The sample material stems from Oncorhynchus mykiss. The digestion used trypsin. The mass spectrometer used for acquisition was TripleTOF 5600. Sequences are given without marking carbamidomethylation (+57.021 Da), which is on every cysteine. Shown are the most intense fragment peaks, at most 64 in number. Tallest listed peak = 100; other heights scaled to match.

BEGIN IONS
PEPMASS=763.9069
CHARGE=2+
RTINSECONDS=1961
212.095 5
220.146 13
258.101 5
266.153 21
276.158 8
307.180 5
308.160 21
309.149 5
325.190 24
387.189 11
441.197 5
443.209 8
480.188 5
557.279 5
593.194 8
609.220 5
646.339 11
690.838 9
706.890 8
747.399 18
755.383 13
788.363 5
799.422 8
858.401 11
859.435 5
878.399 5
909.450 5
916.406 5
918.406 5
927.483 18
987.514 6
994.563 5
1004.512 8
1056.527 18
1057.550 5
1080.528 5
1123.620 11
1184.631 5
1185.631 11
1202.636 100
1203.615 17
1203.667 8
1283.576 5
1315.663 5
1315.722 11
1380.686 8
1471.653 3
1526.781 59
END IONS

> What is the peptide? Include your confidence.
  NPLPTKETIEQEK: 99%

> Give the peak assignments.
276.158 y2, 307.180 b3-H2O, 308.160 b3-NH3, 325.190 b3, 387.189 y3-NH3, 706.890 y12++, 747.399 y6, 987.514 y8-NH3, 994.563 b9, 1184.631 y10-H2O, 1202.636 y10, 1315.722 y11